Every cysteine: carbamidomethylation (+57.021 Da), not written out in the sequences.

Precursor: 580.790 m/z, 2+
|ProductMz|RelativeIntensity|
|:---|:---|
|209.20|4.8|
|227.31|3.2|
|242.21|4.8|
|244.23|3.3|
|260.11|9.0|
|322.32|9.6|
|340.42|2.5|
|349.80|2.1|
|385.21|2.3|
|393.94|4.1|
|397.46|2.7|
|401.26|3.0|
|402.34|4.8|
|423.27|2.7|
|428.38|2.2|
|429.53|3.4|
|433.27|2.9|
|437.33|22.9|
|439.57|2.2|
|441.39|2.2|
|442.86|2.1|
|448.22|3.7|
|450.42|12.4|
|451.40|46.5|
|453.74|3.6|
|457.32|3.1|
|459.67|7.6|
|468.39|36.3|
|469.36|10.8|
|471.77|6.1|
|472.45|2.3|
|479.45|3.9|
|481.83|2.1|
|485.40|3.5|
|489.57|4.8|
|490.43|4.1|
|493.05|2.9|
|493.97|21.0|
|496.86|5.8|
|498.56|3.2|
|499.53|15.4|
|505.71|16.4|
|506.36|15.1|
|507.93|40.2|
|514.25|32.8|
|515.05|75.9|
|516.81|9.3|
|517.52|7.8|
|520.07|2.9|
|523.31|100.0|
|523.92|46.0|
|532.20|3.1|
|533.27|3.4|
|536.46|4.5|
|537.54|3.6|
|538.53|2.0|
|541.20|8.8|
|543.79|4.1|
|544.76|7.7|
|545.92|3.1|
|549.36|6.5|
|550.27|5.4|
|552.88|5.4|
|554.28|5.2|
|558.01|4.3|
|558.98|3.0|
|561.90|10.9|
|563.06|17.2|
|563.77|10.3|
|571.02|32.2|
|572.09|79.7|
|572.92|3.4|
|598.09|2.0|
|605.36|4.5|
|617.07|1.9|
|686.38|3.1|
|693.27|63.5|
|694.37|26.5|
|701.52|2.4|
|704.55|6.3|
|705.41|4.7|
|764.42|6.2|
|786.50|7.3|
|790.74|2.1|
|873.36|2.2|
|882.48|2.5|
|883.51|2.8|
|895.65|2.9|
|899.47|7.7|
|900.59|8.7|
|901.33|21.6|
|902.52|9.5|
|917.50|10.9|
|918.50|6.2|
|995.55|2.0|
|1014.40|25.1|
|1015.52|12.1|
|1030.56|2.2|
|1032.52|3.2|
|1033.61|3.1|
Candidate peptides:
1. DQGGVVDAHLK with a sodium ion in place of a proton (+21.982 Da); the site is not settled - very likely, 90%
Protein: GMC oxidoreductase (M408DRAFT_23834, A0A0C3B8J7)
Precursor neutral mass: 1159.565 Da
Matched peaks: 523.31 (y10^2) | 572.09 (parent-H2O^2) | 693.27 (b7) | 451.40 (b9^2) | 507.93 (b10^2) | 468.39 (y4) | 694.37 (b7+i) | 1014.40 (b10) | 901.33 (b9) | 450.42 (y9-H2O^2 or y4-H2O) | 1015.52 (b10+i) | 917.50 (y9) | 469.36 (y4+i) | 902.52 (b9+i) | 260.11 (y2) | 899.47 (y9-H2O) | 918.50 (y9+i) | 764.42 (b8) | 242.21 (y2-H2O) | 605.36 (y5) | 244.23 (b2) | 457.32 (b5) | 686.38 (y6-H2O)

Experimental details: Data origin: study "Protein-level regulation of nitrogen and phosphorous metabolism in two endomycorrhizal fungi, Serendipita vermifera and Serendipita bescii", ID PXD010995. The sample under study is from Serendipita vermifera MAFF 305830. Experimental condition: method: 2D LC-MS/MS, LTQ Orbitrap. Protease used: trypsin. Fragment m/z values are accurate only to about 0.5.